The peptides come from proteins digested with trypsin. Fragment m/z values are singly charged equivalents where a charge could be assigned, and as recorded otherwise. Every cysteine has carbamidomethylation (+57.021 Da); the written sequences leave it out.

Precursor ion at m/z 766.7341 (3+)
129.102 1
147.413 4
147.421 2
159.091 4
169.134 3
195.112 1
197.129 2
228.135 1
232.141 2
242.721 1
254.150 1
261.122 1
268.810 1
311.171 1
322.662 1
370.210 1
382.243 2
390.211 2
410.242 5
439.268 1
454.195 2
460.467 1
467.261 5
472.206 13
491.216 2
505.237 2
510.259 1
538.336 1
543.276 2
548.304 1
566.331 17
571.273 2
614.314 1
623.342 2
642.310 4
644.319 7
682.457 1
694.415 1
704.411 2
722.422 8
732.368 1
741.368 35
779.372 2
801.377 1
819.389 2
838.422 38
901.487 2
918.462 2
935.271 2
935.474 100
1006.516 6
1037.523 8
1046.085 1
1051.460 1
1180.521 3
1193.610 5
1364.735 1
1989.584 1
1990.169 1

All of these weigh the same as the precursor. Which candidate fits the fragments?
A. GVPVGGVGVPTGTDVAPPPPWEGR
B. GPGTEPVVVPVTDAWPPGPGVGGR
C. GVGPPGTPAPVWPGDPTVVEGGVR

It's A: GVPVGGVGVPTGTDVAPPPPWEGR. Matching b and y ions: 13 for A, 1 for B and 2 for C.

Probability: 99%
Fragment matches: y8 935.47, y7 838.42, y6 741.37, b7 566.33, int. PTGTD 472.21, b9 722.42, y5 644.32, y9 1006.52, b6 467.26, b14 1193.61, b5 410.24, imm(W) 159.09, int. VP-CO 169.13, int. VP 197.13, int. PTGTDV 571.27, a5 382.24, y2 232.14, b9-H2O 704.41, a7 538.34, int. PP 195.11, a6 439.27, b3 254.15, a2 129.10, int. PVGG 311.17, y5²⁺ 322.66